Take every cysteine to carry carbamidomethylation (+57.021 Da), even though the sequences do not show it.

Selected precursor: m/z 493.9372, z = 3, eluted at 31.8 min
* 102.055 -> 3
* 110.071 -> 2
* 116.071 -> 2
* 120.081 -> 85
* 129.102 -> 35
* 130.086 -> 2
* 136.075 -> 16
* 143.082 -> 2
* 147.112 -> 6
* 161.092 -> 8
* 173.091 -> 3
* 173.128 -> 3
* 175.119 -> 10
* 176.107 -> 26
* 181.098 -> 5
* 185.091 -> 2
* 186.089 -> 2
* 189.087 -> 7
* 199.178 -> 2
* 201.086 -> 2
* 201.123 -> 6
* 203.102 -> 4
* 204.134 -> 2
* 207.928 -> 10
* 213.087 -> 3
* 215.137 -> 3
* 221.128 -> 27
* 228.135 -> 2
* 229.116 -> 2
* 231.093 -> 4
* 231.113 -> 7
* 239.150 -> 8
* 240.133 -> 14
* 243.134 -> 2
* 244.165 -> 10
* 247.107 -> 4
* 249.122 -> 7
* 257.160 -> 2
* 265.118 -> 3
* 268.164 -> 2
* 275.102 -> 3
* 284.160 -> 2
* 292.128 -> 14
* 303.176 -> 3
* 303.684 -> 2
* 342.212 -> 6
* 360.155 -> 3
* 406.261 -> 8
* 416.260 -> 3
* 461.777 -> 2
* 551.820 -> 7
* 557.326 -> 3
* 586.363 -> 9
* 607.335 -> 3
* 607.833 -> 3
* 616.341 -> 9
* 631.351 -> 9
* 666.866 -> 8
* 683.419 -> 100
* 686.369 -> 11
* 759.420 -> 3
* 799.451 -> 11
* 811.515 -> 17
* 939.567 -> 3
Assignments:
y1 +R	175.119
y2 +Q	303.176
y3 +L	416.260
y5 +GL	586.363
y6 +P	683.419
y6(2+)	342.212
y7 +K	811.515
y7(2+)	406.261
y8 +Q	939.567
y9(2+) +Y	551.820
y10(2+) +E	616.341
y11(2+) +T	666.866
b2 +FT	249.122
y8-17(2+)	461.777
y10-18(2+)	607.335
y10-17(2+)	607.833
b2-18	231.113
b3-18	360.155
a2	221.128
internal-QK	257.160
internal-PGL	268.164
internal-YQ	292.128
immonium E	102.055
immonium F	120.081
immonium Y	136.075
Proposed sequence: FTEYQKPGLLQR [99%]
Modifications: none | Error: +1.1 ppm | Matched intensity: 61% | Residues the ladder does not order: G8-L9

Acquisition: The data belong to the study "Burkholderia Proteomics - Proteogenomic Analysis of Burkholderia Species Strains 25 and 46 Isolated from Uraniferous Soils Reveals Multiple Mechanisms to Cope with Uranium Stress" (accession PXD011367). Organism: Burkholderia sp. H5.7(2011). The sample: strain: SRS-46; genome: SAMN08567954; material: cells; treatment: untreated (no uranium); dose: 0 µM uranium; time: 1 day; medium: 4 M medium with 0.04% yeast extract. enzyme=trypsin. The peptides were measured on Q Exactive.